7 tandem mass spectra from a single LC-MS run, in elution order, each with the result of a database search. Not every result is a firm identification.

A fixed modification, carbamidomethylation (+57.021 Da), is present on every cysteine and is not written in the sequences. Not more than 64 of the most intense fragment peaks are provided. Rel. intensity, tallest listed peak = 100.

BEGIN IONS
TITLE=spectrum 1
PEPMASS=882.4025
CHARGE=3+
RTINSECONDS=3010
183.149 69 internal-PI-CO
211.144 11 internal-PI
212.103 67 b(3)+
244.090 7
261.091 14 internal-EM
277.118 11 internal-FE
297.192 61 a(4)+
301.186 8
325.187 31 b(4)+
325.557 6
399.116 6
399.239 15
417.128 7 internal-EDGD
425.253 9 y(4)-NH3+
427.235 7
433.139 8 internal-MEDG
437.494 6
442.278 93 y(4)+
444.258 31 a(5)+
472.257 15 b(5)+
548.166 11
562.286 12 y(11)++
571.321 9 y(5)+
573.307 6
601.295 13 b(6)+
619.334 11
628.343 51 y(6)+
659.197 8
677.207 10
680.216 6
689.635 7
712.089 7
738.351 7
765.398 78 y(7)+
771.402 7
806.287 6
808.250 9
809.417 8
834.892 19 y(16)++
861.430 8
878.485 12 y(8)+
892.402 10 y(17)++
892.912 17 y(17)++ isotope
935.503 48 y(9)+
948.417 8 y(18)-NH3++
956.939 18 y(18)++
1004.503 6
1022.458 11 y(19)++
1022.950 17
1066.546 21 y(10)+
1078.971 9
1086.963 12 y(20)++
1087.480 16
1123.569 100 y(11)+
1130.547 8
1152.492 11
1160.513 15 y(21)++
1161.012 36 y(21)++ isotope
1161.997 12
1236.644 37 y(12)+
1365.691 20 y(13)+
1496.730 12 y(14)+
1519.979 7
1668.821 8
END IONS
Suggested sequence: GGPIFEMEDGDMEIGMGIHGEPGIR selected as M+1 (99%)

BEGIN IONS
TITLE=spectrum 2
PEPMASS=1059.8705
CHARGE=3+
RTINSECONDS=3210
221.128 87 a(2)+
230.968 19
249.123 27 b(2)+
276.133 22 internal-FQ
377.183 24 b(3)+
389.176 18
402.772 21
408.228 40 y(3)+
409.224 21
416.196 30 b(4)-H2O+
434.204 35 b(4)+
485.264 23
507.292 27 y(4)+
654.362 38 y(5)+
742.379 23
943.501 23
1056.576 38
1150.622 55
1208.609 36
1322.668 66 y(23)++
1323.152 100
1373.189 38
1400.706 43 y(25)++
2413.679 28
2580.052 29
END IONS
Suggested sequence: TFQGVTEDSTSQLYLRPETAQGIFVNFK selected as M+1 (90%)

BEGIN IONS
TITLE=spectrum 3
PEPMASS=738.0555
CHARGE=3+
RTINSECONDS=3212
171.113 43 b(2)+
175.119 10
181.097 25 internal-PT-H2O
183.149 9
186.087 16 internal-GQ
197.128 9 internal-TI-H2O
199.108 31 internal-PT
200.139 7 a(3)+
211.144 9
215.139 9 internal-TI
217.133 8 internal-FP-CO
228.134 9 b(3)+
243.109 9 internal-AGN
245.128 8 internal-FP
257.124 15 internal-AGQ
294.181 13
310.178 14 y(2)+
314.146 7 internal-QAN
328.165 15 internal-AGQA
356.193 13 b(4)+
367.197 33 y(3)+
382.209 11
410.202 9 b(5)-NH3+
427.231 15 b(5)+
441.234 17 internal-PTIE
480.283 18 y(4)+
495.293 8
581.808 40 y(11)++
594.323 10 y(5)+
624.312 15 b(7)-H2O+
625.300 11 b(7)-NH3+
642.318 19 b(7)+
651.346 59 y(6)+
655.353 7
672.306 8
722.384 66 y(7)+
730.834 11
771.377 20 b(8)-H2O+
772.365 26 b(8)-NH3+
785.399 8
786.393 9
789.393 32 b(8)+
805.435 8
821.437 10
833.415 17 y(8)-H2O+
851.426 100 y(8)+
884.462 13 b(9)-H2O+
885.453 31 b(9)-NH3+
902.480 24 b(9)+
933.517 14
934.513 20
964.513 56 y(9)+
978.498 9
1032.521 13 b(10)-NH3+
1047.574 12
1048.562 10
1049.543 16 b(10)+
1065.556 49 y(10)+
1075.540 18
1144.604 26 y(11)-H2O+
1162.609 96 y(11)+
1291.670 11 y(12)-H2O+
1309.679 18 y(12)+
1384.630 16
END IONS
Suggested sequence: VAGQANTFIFPTIEAGNLGYK selected as M+1 (99%)

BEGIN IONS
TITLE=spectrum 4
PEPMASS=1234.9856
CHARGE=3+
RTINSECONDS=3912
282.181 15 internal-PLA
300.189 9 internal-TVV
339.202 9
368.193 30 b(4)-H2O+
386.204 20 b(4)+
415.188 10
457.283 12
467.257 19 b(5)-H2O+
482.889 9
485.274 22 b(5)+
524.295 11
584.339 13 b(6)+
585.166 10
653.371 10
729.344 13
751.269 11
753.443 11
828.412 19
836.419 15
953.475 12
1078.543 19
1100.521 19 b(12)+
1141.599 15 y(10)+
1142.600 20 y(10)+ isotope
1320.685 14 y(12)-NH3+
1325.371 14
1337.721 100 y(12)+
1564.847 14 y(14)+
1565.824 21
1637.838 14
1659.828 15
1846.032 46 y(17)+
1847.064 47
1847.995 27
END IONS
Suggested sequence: VGQTVVSGADADIVVGNCLPLANIPVGTMVHNIELK selected as M+2 (45%); alternatively VGQTVVSGADADIVVGN(+0.98)CLPLANIPVGTMVHNIELK selected as M+1 (10%)
The extra dalton could be deamidation or an isotope peak.

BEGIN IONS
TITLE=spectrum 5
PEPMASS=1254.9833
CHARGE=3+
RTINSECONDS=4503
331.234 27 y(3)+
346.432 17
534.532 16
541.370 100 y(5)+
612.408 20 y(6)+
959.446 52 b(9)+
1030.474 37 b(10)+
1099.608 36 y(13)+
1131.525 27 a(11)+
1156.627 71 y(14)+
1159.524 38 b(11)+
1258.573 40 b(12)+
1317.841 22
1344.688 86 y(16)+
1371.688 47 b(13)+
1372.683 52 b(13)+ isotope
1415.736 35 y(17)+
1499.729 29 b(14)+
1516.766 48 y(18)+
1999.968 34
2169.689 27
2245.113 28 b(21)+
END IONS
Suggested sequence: SAEESRDAIAEVIQGTDLLFVTAGMGGGTGSGAAPIIAK selected as M+2 (90%)

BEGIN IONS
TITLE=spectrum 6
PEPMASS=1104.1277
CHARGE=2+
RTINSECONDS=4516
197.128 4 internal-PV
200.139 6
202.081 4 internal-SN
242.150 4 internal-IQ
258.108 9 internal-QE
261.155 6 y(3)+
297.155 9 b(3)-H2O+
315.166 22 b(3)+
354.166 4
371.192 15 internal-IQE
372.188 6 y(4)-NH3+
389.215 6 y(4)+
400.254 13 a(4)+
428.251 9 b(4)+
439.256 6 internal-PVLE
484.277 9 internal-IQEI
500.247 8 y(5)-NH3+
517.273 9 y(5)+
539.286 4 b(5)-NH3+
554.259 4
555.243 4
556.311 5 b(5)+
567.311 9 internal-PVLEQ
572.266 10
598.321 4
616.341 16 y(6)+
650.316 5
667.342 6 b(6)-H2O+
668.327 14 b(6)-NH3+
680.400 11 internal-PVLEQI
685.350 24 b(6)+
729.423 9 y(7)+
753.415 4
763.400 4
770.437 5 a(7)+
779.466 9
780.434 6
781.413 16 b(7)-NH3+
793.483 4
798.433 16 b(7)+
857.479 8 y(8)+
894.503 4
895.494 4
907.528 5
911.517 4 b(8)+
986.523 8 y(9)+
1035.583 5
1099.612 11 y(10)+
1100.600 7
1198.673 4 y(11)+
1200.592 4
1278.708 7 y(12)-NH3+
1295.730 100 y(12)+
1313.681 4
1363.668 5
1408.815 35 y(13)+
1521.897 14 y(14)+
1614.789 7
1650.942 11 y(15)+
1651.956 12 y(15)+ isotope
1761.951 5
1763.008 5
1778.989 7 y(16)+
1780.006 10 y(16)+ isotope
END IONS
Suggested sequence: ISNIQEILPVLEQIVQQGGK selected as M+1 (99%)

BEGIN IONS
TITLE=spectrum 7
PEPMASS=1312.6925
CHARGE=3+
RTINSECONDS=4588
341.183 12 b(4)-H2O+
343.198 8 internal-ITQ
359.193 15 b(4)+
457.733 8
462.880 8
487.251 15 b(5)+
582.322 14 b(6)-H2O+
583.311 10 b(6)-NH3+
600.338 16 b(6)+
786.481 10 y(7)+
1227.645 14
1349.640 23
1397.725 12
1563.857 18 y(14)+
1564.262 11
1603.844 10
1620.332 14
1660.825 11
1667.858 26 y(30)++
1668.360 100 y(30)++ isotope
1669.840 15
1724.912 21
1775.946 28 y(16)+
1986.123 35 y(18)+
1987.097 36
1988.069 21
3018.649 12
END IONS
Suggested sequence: GSITQIPILSMPEDDITHPIPDLTGYITEGQIILSR selected as M+2 (60%)

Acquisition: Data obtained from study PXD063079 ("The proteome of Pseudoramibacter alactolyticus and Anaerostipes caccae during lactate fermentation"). Species listed for the study: Anaerostipes caccae and Pseudoramibacter alactolyticus. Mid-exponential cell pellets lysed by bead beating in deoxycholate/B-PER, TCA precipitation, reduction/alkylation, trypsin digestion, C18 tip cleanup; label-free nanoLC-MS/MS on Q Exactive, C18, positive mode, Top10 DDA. Proteins were proteolysed with trypsin. Instrument used: Q Exactive. Fragmentation used: HCD.